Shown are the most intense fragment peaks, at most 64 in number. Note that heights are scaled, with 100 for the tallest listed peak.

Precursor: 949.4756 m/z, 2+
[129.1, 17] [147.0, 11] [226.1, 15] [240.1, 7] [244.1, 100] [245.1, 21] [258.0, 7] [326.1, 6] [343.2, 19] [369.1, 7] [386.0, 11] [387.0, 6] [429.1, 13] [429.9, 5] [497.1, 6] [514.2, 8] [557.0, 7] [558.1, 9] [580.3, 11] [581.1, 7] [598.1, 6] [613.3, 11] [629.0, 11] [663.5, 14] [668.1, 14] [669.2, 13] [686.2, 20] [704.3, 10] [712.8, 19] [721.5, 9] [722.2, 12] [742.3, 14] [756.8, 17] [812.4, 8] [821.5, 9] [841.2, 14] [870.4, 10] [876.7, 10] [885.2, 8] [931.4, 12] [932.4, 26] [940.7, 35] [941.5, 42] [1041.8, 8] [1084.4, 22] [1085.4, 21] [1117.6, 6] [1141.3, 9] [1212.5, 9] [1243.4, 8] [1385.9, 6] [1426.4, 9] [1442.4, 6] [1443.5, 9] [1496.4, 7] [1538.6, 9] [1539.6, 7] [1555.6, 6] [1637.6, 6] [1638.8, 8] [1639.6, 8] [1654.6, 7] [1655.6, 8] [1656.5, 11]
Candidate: QEQQTAKPSEDEAIVPK
How sure: very high, 99%
PTMs: none | Monoisotopic mass: 1896.9429 Da | Mass error: -3.3 ppm | Matched intensity: 48% | Bond coverage: 9 of 16 | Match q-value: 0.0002
Fragment ions: 129.1 = y1-H2O, 147.0 = y1, 226.1 = y2-H2O, 240.1 = b2-H2O, 244.1 = y2, 258.0 = b2, 326.1 = y3-NH3, 343.2 = y3, 369.1 = b3-NH3, 386.0 = b3, 497.1 = b4-NH3, 514.2 = b4, 598.1 = b5-NH3, 668.1 = b6-H2O, 686.2 = b6, 756.8 = y14++, 940.7 = p-H2O++, 1084.4 = y10, 1212.5 = y11, 1442.4 = b13, 1538.6 = b14-NH3, 1539.6 = b14-NH3 13C, 1555.6 = b14, 1637.6 = b15-NH3, 1638.8 = b15-NH3 13C, 1654.6 = b15, 1655.6 = b15 13C

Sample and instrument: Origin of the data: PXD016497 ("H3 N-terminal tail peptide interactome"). organism=Xenopus laevis. The sample: material: egg extract; extract: biotinylated H3.3 N-terminal tail peptide pull-down, streptavidin beads. Protein cleavage by trypsin. Mass spectrometer Orbitrap Fusion, fragmentation HCD. Low-resolution MS/MS; allow 0.5 m/z on fragment masses.